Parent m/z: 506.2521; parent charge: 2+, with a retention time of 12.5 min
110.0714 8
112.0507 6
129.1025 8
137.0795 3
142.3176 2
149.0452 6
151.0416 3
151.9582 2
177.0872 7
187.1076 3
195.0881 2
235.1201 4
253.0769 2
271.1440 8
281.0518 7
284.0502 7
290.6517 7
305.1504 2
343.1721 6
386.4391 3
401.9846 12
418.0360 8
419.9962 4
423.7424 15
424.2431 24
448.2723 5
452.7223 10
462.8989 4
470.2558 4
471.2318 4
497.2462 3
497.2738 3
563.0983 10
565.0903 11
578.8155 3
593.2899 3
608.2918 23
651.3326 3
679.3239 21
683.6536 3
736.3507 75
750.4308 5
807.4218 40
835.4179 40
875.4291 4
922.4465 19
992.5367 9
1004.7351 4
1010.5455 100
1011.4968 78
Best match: RADAGHAGVSA
Probability correct: 99%
PTMs: none | Molecular formula: C40H66N16O15 | Matched intensity: 53% | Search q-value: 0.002 | Protein's organism: Homo sapiens | Neutral mass: 1010.490 Da | Order not fixed by the main ion series: R1-D3, A4-G5
Peaks accounted for:
110.0714	imm. H
177.0872	y2
271.1440	y6(2+)
343.1721	b3
452.7223	b10-H2O(2+)
471.2318	b5
497.2462	prec-H2O(2+)
608.2918	b6
651.3326	a7
679.3239	b7
736.3507	b8
807.4218	a9
835.4179	b9
922.4465	b10
1011.4968	prec

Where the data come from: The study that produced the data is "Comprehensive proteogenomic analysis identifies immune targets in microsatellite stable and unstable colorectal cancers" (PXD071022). Source species: Homo sapiens. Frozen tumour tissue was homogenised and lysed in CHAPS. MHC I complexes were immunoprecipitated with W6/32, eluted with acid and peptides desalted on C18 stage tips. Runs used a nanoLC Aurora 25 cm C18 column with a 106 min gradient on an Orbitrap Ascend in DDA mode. The sample: material: primary tumor tissue (colon); clinical group: colorectal adenocarcinoma; extract: HLA class I peptides (W6/32 immunoprecipitation). Measurement was carried out with no protease digestion. MS/MS acquired on Orbitrap Ascend.